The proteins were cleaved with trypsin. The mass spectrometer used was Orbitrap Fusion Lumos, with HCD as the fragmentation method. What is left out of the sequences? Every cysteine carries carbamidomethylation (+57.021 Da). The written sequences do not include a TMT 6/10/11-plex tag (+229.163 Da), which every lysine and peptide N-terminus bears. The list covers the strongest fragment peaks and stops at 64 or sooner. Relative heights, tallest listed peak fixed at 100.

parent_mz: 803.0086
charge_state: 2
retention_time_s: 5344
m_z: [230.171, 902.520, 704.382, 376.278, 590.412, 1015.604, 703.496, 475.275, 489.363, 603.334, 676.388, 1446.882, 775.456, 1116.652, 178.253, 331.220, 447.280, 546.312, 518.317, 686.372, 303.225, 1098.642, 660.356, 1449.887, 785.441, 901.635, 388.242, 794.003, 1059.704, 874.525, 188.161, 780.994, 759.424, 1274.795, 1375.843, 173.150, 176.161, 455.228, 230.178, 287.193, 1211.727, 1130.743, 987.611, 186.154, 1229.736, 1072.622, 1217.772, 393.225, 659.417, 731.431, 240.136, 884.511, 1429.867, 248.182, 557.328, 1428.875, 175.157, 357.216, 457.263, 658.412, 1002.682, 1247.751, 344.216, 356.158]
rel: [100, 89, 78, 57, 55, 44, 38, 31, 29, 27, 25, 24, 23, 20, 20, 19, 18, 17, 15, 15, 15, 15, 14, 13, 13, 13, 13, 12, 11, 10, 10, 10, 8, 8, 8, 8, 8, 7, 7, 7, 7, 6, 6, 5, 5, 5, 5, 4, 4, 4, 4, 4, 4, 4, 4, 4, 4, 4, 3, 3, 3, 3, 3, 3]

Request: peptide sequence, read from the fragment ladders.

The precursor ion at m/z 803.0086 carries charge 2+, so its neutral mass is 1604.003 Da.

y ions: C-terminus first, starting mass water plus a proton (19.018):
y1 376.278: +357.260 = K(+229.16)
y2 489.363: +113.085 = L/I
y3 590.412: +101.049 = T
y4 703.496: +113.084 = L/I
y6 901.635: +198.139 = a gap consistent with V + V
y7 1002.682: +101.047 = T
y8 1059.704: +57.022 = G
y9 1130.743: +71.039 = A
y10 1217.772: +87.029 = S
y11 1274.795: +57.023 = G
MH+ - last y ion: 330.21 = T with the terminal +229.16

Series: b; read from: N-terminus; start: a proton (1.007):
b1 331.220: +330.213 = T with the terminal +229.16
b2 388.242: +57.022 = G
b3 475.275: +87.033 = S
b4 546.312: +71.037 = A
b5 603.334: +57.022 = G
b6 704.382: +101.048 = T
b8 902.520: +198.138 = a gap consistent with V + V
b9 1015.604: +113.084 = L/I
b10 1116.652: +101.048 = T
b11 1229.736: +113.084 = L/I
End of the b ladder to MH+ - H2O: 357.26 = K(+229.16)

Combined: TGSAGT[198.138 Da]LTLK. These steps give only the mass of each gap. L stands for leucine or isoleucine, which have the same mass.

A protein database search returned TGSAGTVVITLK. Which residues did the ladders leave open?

- VV: calculated 198.137, observed 198.138
Total: 1603.991 Da calculated, 1604.003 Da from the precursor.

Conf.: 0.99
Interpreted peaks: whole tag at 230.171, b8 at 902.520, b6 at 704.382, y1 at 376.278, y3 at 590.412, b9 at 1015.604, y4 at 703.496, b3 at 475.275, y2 at 489.363, b5 at 603.334, a6 at 676.388, b10 at 1116.652, b1 at 331.220, a3 at 447.280, b4 at 546.312, a4 at 518.317, b6-18 at 686.372, a1 at 303.225, b10-18 at 1098.642, b7-18 at 785.441, y6 at 901.635, b2 at 388.242, p-18(2+) at 794.003, y8 at 1059.704, a8 at 874.525, y11 at 1274.795, b11-18 at 1211.727, y9 at 1130.743, a9 at 987.611, b11 at 1229.736, y10 at 1217.772, b8-18 at 884.511, GTVV internal at 357.216, b3-18 at 457.263, y7 at 1002.682